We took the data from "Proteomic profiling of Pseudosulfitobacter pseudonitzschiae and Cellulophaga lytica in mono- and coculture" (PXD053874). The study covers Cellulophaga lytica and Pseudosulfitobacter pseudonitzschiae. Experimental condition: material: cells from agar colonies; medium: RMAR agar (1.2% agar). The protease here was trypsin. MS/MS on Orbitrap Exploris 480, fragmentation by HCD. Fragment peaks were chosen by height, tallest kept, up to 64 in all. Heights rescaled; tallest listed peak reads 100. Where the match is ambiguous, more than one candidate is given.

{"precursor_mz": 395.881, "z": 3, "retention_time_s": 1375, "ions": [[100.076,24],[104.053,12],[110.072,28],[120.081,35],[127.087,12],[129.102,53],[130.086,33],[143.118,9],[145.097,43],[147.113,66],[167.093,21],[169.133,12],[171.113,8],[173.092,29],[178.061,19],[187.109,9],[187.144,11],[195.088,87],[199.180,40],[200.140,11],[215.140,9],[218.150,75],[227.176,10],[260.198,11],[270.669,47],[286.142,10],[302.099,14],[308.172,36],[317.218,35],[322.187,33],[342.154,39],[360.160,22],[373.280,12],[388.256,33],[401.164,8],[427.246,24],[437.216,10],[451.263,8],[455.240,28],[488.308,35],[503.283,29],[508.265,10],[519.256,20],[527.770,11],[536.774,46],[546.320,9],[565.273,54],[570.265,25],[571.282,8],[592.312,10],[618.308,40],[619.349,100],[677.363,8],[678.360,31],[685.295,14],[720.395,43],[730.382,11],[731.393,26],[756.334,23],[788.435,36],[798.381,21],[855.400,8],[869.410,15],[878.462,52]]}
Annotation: 147.113 (y1), 218.150 (y2), 317.218 (y3), 388.256 (y4), 503.283 (y5), 618.308 (y6), 731.393 (y7), 878.462 (y8), 508.265 (y9^2), 536.774 (y10^2), 171.113 (b2), 308.172 (b3), 455.240 (b4), 798.381 (b7), 869.410 (b8), 129.102 (y1-H2O), 130.086 (y1-NH3), 200.140 (y2-H2O), 527.770 (y10-H2O^2), 143.118 (a2), 427.246 (a4), 286.142 (internal DAV), 302.099 (internal DDA), 342.154 (internal GHF), 401.164 (internal DDAV), 110.072 (immonium H), 120.081 (immonium F)
Plausible peptides:
1. IGHFLDDAVAK (99%)
Intensity explained: 46%
Cleavages seen: 10 of 10
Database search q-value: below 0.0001
From protein: Amidophosphoribosyltransferase (Celly_1248, F0RGP7)
Neutral mass: 1184.621 Da
Stretches of unproven order: none